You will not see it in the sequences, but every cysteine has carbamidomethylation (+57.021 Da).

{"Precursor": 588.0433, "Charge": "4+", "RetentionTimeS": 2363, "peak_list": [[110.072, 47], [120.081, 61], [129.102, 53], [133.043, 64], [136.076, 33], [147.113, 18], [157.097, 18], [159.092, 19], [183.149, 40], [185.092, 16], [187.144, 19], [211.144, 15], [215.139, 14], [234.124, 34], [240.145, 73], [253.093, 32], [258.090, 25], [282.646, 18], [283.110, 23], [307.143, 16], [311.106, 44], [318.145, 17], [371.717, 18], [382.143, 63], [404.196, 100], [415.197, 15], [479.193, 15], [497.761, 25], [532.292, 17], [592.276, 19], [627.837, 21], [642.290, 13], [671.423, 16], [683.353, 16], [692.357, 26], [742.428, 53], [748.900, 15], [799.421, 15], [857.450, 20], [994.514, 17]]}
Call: M(+15.99)YAPICTLEFLHDPIKPCK
Assignment confidence: 99%
Modified residues: oxidation on M1; Mass error: +3.1 ppm; Share of listed intensity explained: 83%; Protein's organism: Homo sapiens; Observed mass: 2348.144 Da; Order not fixed by the main ion series: M1-Y2, F10-L11, P14-I15
Assignments: 110.072 [H immonium]; 120.081 [F immonium]; 129.102 [y(1)-H2O]; 133.043 [C(cam) immonium]; 136.076 [Y immonium]; 147.113 [y(1)]; 183.149 [PI-CO internal]; 187.144 [TL-CO internal]; 211.144 [PI internal]; 215.139 [TL internal]; 253.093 [HD internal]; 258.090 [PC internal]; 283.110 [a(2)]; 307.143 [y(2)]; 311.106 [b(2)]; 318.145 [b(3)-CH4SO]; 371.717 [y(6)++]; 382.143 [b(3)]; 404.196 [y(3)]; 415.197 [b(4)-CH4SO]; 479.193 [b(4)]; 497.761 [y(8)++]; 532.292 [y(4)]; 592.276 [b(5)]; 627.837 [y(10)++]; 683.353 [y(11)-H2O++]; 692.357 [y(11)++]; 742.428 [y(6)]; 748.900 [y(12)++]; 799.421 [y(13)++]; 857.450 [y(7)]; 994.514 [y(8)]

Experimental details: Sample source (organism): Homo sapiens. Sample details: material: urine; clinical group: healthy; extract: protein fraction (ultrafiltration retentate, digested); fraction: fraction 7-9; method: LC-MS/MS, Q Exactive. The fragmentation method was HCD.